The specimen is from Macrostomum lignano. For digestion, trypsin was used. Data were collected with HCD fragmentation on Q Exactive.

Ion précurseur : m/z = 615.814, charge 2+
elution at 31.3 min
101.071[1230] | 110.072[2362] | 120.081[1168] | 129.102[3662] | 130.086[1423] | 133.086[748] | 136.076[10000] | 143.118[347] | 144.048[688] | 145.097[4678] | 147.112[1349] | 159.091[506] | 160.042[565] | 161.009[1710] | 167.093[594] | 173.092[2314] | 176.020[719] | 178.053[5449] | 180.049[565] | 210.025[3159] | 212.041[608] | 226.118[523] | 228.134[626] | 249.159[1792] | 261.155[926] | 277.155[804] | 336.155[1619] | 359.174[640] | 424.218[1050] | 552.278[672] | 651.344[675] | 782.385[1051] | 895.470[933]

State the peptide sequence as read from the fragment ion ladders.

Precursor m/z 615.814, charge 2+, neutral mass 1229.613 Da.

y ladder as read from the C-terminus, with water plus a proton (19.018) as the base:
y1 147.112: +128.094 = K
y2 261.155: +114.043 = N
y3 424.218: +163.063 = Y
y4 552.278: +128.060 = Q
y5 651.344: +99.066 = V
y6 782.385: +131.041 = M
y7 895.470: +113.085 = L/I
From the final y ion to the full peptide (MH+): 335.15 = an unresolved gap

Stepping through the b ions from the N-terminus, beginning from a proton (1.007):
b2 173.092: +172.085 = a gap (could be A + T, in either order)
b3 336.155: +163.063 = Y

Together the steps give [gap 172.085]YLMVQYNK, with each open stretch written as its mass. L = Leu or Ile.

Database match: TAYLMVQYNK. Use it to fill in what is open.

172.085 Da is TA, whose residues add up to 172.085.
Total: 1229.611 Da calculated, 1229.613 Da from the precursor.

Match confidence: 99%
Peaks accounted for: y1 at 147.112 | y2 at 261.155 | y3 at 424.218 | y4 at 552.278 | y5 at 651.344 | y6 at 782.385 | y7 at 895.470 | b2 at 173.092 | b3 at 336.155 | y1-H2O at 129.102 | y1-NH3 at 130.086 | a2 at 145.097 | int VQ at 228.134 | int YL-CO at 249.159 | int YL at 277.155 | int MVQ at 359.174 | imm. Q at 101.071 | imm. Y at 136.076